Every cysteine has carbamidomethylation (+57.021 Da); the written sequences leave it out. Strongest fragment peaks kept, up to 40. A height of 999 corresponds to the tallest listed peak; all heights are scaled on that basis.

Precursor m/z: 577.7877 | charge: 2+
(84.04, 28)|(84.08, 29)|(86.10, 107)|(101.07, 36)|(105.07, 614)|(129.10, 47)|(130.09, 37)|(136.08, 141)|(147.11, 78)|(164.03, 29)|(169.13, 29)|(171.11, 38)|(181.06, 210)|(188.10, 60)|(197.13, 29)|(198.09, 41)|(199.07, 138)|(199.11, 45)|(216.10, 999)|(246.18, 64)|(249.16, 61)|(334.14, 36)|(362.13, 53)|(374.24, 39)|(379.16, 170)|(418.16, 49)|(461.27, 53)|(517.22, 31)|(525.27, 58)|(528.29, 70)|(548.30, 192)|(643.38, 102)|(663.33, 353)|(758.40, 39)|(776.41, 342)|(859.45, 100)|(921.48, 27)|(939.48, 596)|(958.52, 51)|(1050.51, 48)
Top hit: SQYLDSSQVK
Chance of being right: 99%
Modifications: none | Calculated monoisotopic mass: 1153.5615 Da | Precursor mass error: -0.6 ppm | Matched intensity: 72% | Protein: Stalled ribosome sensor GCN1 (GCN1, Q92616) | Position in protein: 1245-1254 | Species: Homo sapiens
Ions assigned:
mz,ion
147.11,y(1)
246.18,y(2)
374.24,y(3)
461.27,y(4)
548.30,y(5)
663.33,y(6)
776.41,y(7)
939.48,y(8)
216.10,b(2)
379.16,b(3)
129.10,y(1)-H2O
130.09,y(1)-NH3
758.40,y(7)-H2O
1050.51,y(9)-NH3
525.27,y(9)-H2O^2+
198.09,b(2)-H2O
199.07,b(2)-NH3
362.13,b(3)-NH3
188.10,a(2)
418.16,int DSSQ
84.04,immonium Q-NH3
84.08,immonium K-NH3
86.10,immonium L/I
101.07,immonium Q
136.08,immonium Y

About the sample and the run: Sample: Homo sapiens. The peptide ions were fragmented by HCD.